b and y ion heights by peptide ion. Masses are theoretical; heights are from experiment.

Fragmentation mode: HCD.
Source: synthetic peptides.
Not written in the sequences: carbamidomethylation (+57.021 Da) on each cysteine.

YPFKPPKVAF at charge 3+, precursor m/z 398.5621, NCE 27
658.392 <100%> = y_6 / 515.808 <66%> = y_9^2+ / 166.086 <24%> = y_1 / 786.487 <19%> = y_7 / 561.340 <13%> = y_5
329.700 <9%> = y_6^2+ / 237.123 <8%> = y_2 / 393.747 <8%> = y_7^2+ / 933.556 <7%> = y_8 / 467.281 <6%> = y_8^2+
261.123 <5%> = b_2 / 408.192 <2%> = b_3 / 464.287 <2%> = y_4 / 514.800 <2%> = b_9^2+ / 536.287 <2%> = b_4
336.192 <1%> = y_3 / 479.281 <1%> = b_8^2+

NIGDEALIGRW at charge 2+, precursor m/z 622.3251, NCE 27
1016.516 <100%> = y_9 / 228.134 <27%> = b_2 / 418.220 <24%> = y_3 / 531.304 <18%> = y_4 / 715.425 <15%> = y_6
644.388 <14%> = y_5 / 844.468 <12%> = y_7 / 959.495 <10%> = y_8 / 285.156 <3%> = b_3 / 400.183 <3%> = b_4
565.304 <3%> = y_10^2+ / 600.262 <3%> = b_6 / 713.346 <3%> = b_7 / 205.097 <2%> = y_1 / 361.198 <2%> = y_2
529.225 <2%> = b_5 / 826.430 <2%> = b_8 / 1039.553 <2%> = b_10 / 520.280 <1%> = b_10^2+

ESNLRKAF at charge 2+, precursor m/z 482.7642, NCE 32
400.225 <100%> = b_7^2+ / 166.086 <92%> = y_1 / 748.446 <83%> = y_6 / 418.243 <47%> = y_7^2+ / 217.082 <36%> = b_2
728.405 <35%> = b_6 / 237.123 <29%> = y_2 / 521.319 <27%> = y_4 / 799.442 <27%> = b_7 / 374.727 <26%> = y_6^2+
634.404 <17%> = y_5 / 835.478 <17%> = y_7 / 365.218 <14%> = y_3 / 600.310 <14%> = b_5 / 331.125 <9%> = b_3